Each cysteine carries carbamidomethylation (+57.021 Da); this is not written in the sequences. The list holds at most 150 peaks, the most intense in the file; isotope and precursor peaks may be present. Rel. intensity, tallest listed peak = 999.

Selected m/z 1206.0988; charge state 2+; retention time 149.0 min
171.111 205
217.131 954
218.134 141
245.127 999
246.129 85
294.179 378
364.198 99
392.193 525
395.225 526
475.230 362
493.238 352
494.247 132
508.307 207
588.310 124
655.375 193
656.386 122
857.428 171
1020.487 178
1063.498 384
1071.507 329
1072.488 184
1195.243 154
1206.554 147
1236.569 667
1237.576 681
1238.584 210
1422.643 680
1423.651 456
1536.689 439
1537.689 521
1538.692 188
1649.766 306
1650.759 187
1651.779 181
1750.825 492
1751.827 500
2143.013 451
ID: GLVPFFTLNWSEYSDFLTFK - 0.90
Elemental formula: C119H163N23O31; Calculated monoisotopic mass: 2410.1885 Da; Precursor mass error: -2.3 ppm; Matched intensity: 82%; Bond coverage: 13 of 19; Order not shown by the fragments: G1-L2, P4-F6, S11-E12, S14-D15, F19-K20
Peak assignments: 294.179 = y2 | 395.225 = y3 | 508.307 = y4 | 655.375 = y5 | 857.428 = y7 | 1020.487 = y8 | 1236.569 = y10 | 1422.643 = y11 | 1536.689 = y12 | 1649.766 = y13 | 1750.825 = y14 | 1071.507 = y17 2+ | 171.111 = b2 | 217.131 = int(PF-CO) | 245.127 = int(PF) | 392.193 = int(PFF) | 493.238 = int(PFFT) | 218.134 = int(PF-CO) 13C | 246.129 = int(PF) 13C | 1237.576 = y10 13C | 1238.584 = y10 13C2 | 1423.651 = y11 13C | 1537.689 = y12 13C | 1538.692 = y12 13C2 | 1650.759 = y13 13C | 1751.827 = y14 13C

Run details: Protein cleavage by trypsin. Instrument used: Q Exactive.